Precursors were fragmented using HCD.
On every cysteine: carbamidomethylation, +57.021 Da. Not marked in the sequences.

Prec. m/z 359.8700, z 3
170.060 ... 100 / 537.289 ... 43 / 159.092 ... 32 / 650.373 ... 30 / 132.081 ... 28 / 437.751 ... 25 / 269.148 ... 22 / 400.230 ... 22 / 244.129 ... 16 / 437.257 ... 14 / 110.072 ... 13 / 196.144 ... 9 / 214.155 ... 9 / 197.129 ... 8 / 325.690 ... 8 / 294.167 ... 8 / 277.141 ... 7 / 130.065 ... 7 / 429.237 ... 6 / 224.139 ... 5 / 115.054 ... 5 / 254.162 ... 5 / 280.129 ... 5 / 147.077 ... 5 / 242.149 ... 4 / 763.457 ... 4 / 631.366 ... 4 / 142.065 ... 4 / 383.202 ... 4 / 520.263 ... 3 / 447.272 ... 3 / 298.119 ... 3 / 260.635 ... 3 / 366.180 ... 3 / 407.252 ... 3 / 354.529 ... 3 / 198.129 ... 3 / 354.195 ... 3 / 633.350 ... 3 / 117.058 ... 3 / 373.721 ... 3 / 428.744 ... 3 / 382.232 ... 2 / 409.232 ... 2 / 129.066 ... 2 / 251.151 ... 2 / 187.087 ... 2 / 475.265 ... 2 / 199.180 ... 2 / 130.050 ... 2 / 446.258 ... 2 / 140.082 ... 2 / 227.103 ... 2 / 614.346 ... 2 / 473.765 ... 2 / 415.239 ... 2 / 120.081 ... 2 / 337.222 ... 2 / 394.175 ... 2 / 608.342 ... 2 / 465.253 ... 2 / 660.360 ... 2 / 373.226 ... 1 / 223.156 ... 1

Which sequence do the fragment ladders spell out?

From precursor m/z 359.8700 and charge 3+, the neutral mass comes to 1076.588 Da.

The y-ion series, read from the C-terminus, with a start of 19.018 (water plus a proton):
y1 147.077: +128.059 = Q
y2 244.129: +97.052 = P
y3 400.230: +156.101 = R
y4 537.289: +137.059 = H
y5 650.373: +113.084 = L/I
y6 763.457: +113.084 = L/I
The gap from the last y ion to the whole peptide (MH+) is 314.14, which corresponds to possibly Q + W

Putting the steps together: <314.14>LLHRPQ. This is not a full sequence. L = Leu or Ile.

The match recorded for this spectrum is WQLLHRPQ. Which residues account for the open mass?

Gap 314.14 -> WQ (314.138)
Whole peptide: calculated 1076.588 Da, measured 1076.588.

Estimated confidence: 99%
Ions assigned: 110.072 Imm-H; 129.066 y_1-18; 130.050 y_1-17; 147.077 y_1; 159.092 Imm-W; 214.155 QL-28 internal; 223.156 LH-28 internal; 227.103 y_2-17; 242.149 QL internal; 244.129 y_2; 251.151 LH internal; 254.162 RP internal; 260.635 y_4-17^2; 269.148 y_4^2; 294.167 HR internal; 298.119 b_2-17; 325.690 y_5^2; 354.195 precursor-17^3; 354.529 precursor-17^3 isotope; 373.721 y_6-17^2; 382.232 y_6^2; 383.202 y_3-17; 400.230 y_3; 407.252 LHR internal; 437.751 y_7-17^2; 446.258 y_7^2; 520.263 y_4-17; 537.289 y_4; 633.350 y_5-17; 650.373 y_5; 660.360 b_5-18; 763.457 y_6